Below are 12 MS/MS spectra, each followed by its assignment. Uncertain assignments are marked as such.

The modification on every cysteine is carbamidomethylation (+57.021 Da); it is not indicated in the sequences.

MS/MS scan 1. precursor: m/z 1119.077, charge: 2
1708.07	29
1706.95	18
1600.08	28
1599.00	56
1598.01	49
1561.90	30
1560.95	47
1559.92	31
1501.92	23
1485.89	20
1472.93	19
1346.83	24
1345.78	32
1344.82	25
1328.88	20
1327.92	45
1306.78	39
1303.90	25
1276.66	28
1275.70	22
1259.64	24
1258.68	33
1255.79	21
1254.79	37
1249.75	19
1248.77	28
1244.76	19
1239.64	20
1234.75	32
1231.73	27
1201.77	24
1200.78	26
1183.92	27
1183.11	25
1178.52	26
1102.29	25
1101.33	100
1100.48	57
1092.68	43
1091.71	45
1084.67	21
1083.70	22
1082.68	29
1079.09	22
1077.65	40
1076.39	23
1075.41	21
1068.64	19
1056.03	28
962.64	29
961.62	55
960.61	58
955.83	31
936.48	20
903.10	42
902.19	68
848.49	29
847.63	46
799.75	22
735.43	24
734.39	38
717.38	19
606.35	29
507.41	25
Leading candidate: TLDAQFSQNNGVLLQVAGTMK selected as M+2 (likely); TLDAQFSQNN[Deamidated]GVLLQVAGTMK selected as M+1 (long shot)
Either deamidation, or the instrument picked a heavier isotope.
Labelled peaks, assuming the first: y5 (507.41) | y6 (606.35) | y7-NH3 (717.38) | y7 (734.39) | y8 (847.63) | y8 iso1 (848.49) | y9 (960.61) | b12 (1275.70) | y13 (1344.82) | y14 (1472.93) | b14 (1501.92) | y15 (1559.92) | y16 (1706.95)

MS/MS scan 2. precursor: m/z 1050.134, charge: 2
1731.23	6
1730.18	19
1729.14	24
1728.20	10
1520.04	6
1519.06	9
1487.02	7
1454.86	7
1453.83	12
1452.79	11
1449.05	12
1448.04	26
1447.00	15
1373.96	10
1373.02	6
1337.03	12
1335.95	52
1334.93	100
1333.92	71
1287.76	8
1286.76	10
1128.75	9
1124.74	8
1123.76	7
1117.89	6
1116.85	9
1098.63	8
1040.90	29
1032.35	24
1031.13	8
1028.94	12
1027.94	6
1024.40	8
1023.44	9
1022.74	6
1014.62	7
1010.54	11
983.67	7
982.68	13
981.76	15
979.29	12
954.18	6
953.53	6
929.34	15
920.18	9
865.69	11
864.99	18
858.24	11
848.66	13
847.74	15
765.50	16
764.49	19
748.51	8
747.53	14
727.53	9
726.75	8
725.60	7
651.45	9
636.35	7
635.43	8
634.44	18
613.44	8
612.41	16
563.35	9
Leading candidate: QLQPLALPLAAGGAALGPALVR selected as M+2 (very likely)
Labelled peaks: b5-NH3 (563.35) | y6 (612.41) | y6 iso1 (613.44) | b6-NH3 (634.44) | b6-NH3 iso1 (635.43) | b6 (651.45) | y7 (725.60) | b7-NH3 (747.53) | b7-NH3 iso1 (748.51) | b7 (764.49) | y11 (981.76) | b10-H2O (1027.94) | b11-H2O (1098.63) | b11 (1116.85) | b11 iso1 (1117.89) | y13 (1123.76) | y15 (1333.92) | b15 (1373.02) | y16 (1447.00) | y19 (1728.20)

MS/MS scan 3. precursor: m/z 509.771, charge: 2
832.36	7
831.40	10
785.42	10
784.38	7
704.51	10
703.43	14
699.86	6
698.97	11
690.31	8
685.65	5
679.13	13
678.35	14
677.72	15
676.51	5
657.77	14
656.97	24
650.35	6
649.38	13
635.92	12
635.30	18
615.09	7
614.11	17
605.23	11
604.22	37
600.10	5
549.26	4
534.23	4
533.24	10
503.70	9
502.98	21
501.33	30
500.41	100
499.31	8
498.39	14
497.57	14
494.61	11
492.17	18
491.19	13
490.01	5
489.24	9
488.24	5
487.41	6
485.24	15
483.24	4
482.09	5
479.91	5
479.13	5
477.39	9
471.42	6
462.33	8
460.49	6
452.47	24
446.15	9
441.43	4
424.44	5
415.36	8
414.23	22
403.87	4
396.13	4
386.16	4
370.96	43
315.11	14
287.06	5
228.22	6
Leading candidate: VSGAVADAATR selected as M+1 (near certain)
Labelled peaks: a4 (287.06) | b4 (315.11) | b5-H2O (396.13) | b5 (414.23) | b5 iso1 (415.36) | b6 (485.24) | prec-H2O^2 (500.41) | y5 (533.24) | y5 iso1 (534.23) | y6 (604.22) | y6 iso1 (605.23) | y7 (703.43) | y9 (831.40)

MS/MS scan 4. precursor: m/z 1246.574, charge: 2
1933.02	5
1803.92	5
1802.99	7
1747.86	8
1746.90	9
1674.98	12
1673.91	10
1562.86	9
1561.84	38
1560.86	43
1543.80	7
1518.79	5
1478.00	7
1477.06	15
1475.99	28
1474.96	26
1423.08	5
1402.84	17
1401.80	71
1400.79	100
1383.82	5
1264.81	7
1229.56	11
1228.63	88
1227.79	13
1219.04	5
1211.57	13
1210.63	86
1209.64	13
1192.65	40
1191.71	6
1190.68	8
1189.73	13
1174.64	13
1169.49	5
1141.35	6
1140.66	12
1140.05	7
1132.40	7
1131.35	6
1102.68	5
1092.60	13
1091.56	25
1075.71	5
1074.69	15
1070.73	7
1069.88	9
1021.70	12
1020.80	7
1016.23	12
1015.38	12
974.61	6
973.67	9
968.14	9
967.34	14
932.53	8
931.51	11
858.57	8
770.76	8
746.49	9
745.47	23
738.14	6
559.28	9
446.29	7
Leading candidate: LVMQGCELCPNSEDIWLEAAR selected as M+1 (near certain)
Labelled peaks: y4 (446.29) | y5 (559.28) | y6 (745.47) | y6 iso1 (746.49) | y7 (858.57) | b8 (931.51) | b8 iso1 (932.53) | y8 (973.67) | y8 iso1 (974.61) | y18^2 (1074.69) | b9 (1091.56) | b9 iso1 (1092.60) | y9 (1102.68) | y19^2 (1140.05) | y10 or y20^2 (1189.73) | y12-NH3 (1383.82) | y12 (1400.79) | y12 iso1 (1401.80) | b13 (1518.79) | y13-NH3 (1543.80) | y13 (1560.86) | y13 iso1 (1561.84) | y14 (1673.91) | y14 iso1 (1674.98) | b15 (1746.90) | b15 iso1 (1747.86) | y15 (1802.99) | y15 iso1 (1803.92) | b16 (1933.02)

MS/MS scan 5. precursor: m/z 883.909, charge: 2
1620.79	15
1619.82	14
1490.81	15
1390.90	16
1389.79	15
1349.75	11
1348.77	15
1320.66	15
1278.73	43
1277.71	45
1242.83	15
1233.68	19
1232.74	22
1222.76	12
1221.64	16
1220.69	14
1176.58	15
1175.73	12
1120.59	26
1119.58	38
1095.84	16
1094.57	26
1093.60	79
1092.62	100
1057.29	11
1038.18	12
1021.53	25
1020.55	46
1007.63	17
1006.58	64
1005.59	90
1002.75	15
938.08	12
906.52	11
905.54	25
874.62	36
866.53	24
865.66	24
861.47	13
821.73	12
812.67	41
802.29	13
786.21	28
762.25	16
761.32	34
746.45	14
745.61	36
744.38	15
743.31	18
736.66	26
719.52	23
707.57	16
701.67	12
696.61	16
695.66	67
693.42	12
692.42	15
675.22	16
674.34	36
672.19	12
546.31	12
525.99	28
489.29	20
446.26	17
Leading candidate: AACDAGQSPSEFVEGLK selected as M+1 (near certain)
Labelled peaks: y4 (446.26) | b5 (489.29) | b6 (546.31) | b7 (674.34) | b7 iso1 (675.22) | y6 (692.42) | b8-H2O (743.31) | b8 (761.32) | b8 iso1 (762.25) | y15^2 (812.67) | prec-H2O^2 (874.62) | y9 (1005.59) | y9 iso1 (1006.58) | y10 (1092.62) | y10 iso1 (1093.60) | y11 (1220.69) | b12 (1221.64) | b12 iso1 (1222.76) | y12 (1277.71) | y12 iso1 (1278.73) | b13 (1320.66) | y13 (1348.77) | y13 iso1 (1349.75) | b16 (1619.82) | b16 iso1 (1620.79)

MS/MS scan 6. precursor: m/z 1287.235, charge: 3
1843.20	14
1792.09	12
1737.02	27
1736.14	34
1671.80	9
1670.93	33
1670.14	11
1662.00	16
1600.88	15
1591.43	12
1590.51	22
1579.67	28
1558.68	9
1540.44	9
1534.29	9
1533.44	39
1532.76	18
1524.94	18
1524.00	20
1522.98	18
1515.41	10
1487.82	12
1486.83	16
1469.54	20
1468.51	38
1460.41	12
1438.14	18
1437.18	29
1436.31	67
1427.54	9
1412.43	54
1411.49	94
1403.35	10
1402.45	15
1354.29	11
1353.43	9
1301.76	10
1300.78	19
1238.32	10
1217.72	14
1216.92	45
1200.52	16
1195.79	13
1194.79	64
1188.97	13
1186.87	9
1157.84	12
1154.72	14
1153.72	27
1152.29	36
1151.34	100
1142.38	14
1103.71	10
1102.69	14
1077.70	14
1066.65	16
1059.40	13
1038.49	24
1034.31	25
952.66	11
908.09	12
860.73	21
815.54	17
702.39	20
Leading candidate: FLQMCDENPYEMPHHDEAQWFSGGHLGTQIQR selected as M+1 (very likely); FLQMCDENPYEMPHHDEAQ[Deamidated]WFSGGHLGTQIQR (long shot)
Either deamidation, or the instrument picked a heavier isotope.
Labelled peaks, assuming the first: y6 (702.39) | y7 (815.54) | y16^2 (908.09) | y8 (952.66) | y18^2 (1034.31) | b8 (1038.49) | y10 (1066.65) | y19^2 (1102.69) | y20^2 (1151.34) | y11 (1153.72) | y11 iso1 (1154.72) | y29^3 (1157.84) | y30^3 (1200.52) | y21^2 (1216.92) | y12 (1300.78) | y12 iso1 (1301.76) | y24^2 (1411.49) | b11 (1427.54) | y25^2 (1468.51) | y13 (1486.83) | y13 iso1 (1487.82) | b25^2 (1522.98) | y26^2 (1532.76) | b12 (1558.68) | y27^2 (1590.51) | y29^2 (1736.14) | b31^2 (1843.20)

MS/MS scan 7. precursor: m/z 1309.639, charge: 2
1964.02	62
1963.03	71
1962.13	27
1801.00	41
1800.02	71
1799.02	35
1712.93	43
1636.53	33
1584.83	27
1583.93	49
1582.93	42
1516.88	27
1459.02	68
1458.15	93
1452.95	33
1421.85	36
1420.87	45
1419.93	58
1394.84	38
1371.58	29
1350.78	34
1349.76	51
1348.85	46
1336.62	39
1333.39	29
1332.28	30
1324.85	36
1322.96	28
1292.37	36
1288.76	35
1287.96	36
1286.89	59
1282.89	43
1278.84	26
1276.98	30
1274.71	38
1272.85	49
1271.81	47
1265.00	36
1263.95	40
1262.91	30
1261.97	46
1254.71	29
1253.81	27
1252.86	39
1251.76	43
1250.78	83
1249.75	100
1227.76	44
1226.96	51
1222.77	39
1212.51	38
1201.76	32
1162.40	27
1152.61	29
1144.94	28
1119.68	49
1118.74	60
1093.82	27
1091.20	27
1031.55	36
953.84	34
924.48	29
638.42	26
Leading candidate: ESILNVYSEYAVMSEEEIKLDR selected as M+1 (very likely)
Labelled peaks: b6-H2O (638.42) | y9 (1118.74) | y9 iso1 (1119.68) | y19^2 (1144.94) | y10 (1249.75) | y10 iso1 (1250.78) | y11 (1348.85) | y12 (1419.93) | y12 iso1 (1420.87) | y13 (1582.93) | y13 iso1 (1583.93) | y15 (1799.02) | y16 (1962.13)

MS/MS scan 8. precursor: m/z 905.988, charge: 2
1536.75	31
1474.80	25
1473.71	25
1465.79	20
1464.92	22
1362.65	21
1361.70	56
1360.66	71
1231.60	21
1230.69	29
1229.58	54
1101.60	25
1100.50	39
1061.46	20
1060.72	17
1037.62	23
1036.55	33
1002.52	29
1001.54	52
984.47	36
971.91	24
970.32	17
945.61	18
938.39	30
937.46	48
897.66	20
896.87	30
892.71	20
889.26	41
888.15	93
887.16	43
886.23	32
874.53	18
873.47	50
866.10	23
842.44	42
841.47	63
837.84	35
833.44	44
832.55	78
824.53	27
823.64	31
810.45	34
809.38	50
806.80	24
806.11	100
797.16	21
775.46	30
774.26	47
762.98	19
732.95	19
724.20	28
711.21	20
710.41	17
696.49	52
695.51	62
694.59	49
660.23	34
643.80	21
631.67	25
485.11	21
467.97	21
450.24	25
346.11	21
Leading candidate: KAHLMEVQVNGGTVAQK selected as M+1 (near certain)
Labelled peaks: y3 (346.11) | b4 (450.24) | y7 (660.23) | b6 (710.41) | b14^2 (732.95) | y8 (774.26) | y8 iso1 (775.46) | y15^2 (806.11) | b7 (809.38) | b16^2 or y16-H2O^2 (832.55) | y16^2 (841.47) | y9 (873.47) | y9 iso1 (874.53) | b8 (937.46) | b8 iso1 (938.39) | y10 (1001.54) | y10 iso1 (1002.52) | b9 (1036.55) | b9 iso1 (1037.62) | y11 (1100.50) | y11 iso1 (1101.60) | y12 (1229.58) | y12 iso1 (1230.69) | y13 (1360.66) | y13 iso1 (1361.70) | y14 (1473.71) | y14 iso1 (1474.80)

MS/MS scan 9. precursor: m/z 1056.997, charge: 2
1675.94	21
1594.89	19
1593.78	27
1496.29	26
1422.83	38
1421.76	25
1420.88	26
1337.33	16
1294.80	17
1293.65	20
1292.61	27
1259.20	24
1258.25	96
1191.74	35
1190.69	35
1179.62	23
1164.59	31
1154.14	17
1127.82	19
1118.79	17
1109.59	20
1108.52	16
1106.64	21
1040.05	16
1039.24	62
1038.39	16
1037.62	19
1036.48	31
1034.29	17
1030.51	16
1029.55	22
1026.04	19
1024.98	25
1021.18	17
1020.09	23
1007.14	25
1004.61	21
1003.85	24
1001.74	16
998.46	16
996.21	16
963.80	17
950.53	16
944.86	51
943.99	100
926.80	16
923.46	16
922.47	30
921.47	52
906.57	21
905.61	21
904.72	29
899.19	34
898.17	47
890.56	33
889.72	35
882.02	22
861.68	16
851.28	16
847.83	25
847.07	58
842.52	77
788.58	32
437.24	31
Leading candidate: WFGKGDKNAADQ[Deamidated]AAVDMMR selected as M+1 (toss-up); WFGKGDKNAADQAAVDMMR selected as M+2 (long shot)
Either deamidation, or the instrument picked a heavier isotope.
Labelled peaks, assuming the first: y3 (437.24) | y16^2 (861.68) | y18^2 (963.80) | y10 (1108.52) | y11 (1179.62) | b11 (1190.69) | y15 (1593.78) | y15 iso1 (1594.89) | b16 (1675.94)

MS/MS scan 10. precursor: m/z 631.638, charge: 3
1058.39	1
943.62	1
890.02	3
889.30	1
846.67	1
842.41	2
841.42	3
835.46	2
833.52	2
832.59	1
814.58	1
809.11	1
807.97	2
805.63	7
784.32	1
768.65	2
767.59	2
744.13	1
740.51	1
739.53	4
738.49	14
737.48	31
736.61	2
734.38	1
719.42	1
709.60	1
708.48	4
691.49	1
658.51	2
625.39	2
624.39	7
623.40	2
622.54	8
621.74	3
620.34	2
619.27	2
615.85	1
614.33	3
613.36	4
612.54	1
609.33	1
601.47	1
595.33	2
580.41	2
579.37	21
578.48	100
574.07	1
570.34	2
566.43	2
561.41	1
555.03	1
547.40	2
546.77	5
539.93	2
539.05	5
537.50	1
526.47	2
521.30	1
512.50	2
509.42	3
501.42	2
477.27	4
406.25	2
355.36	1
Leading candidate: LDKGPLLPGCGCFACAR selected as M+1 (near certain)
Labelled peaks: y4 (477.27) | y8^2 (501.42) | y10^2 (578.48) | b13^2 (708.48) | b7 (737.48) | b7 iso1 (738.49) | y7 (841.42) | y7 iso1 (842.41) | y16^2 (890.02)

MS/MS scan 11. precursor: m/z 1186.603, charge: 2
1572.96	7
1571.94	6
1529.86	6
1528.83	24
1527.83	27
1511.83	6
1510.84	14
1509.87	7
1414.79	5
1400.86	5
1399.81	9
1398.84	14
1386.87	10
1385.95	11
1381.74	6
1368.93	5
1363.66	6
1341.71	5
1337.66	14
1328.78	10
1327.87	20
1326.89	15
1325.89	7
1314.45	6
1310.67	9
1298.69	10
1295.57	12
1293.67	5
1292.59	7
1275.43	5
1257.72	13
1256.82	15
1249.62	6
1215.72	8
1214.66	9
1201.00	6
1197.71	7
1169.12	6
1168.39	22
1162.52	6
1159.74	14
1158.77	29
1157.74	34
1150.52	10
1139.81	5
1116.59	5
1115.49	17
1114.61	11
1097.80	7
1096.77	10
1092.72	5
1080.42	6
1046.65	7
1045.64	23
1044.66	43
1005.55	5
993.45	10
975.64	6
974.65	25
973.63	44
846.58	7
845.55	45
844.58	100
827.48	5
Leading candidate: LAADLDNSWEVLAEPIQTVMR selected as M+1 (very likely)
Labelled peaks: y7-NH3 (827.48) | y7 (844.58) | y7 iso1 (845.55) | y8 (973.63) | y8 iso1 (974.65) | y9 (1044.66) | y9 iso1 (1045.64) | b10 (1115.49) | b10 iso1 (1116.59) | y10-H2O (1139.81) | y10 (1157.74) | y10 iso1 (1158.77) | b11-NH3 (1197.71) | b11 (1214.66) | b11 iso1 (1215.72) | y11 (1256.82) | y11 iso1 (1257.72) | b12-NH3 (1310.67) | b12 (1327.87) | b12 iso1 (1328.78) | b13-NH3 (1381.74) | y12 (1385.95) | y12 iso1 (1386.87) | b13 (1398.84) | b13 iso1 (1399.81) | b14-H2O (1509.87) | b14-NH3 (1510.84) | b14-NH3 iso1 (1511.83) | b14 (1527.83) | b14 iso1 (1528.83) | y13 (1571.94) | y13 iso1 (1572.96)

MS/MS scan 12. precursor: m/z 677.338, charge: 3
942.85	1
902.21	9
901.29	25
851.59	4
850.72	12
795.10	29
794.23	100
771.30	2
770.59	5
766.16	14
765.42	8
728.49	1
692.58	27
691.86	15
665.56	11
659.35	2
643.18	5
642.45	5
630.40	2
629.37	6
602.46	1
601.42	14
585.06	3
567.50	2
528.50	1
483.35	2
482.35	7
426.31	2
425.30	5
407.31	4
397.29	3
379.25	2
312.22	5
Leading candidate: EVTLGFVDLMRDDYVEK selected as M+1 (near certain)
Labelled peaks: b3-H2O (312.22) | b4-H2O (425.30) | b4-H2O iso1 (426.31) | b5-H2O (482.35) | b5-H2O iso1 (483.35) | y14^3 (567.50) | y9^2 (585.06) | y15^3 (601.42) | b6-H2O (629.37) | b6-H2O iso1 (630.40) | y10^2 (642.45) | y11^2 (691.86) | y12^2 (765.42) | y13^2 (794.23) | y14^2 (850.72) | y15^2 (901.29)

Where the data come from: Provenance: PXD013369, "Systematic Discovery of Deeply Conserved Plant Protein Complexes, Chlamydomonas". Material from Chlamydomonas reinhardtii was analysed. Proteins were digested with trypsin. The fragment scans are low resolution (about ±0.5 m/z).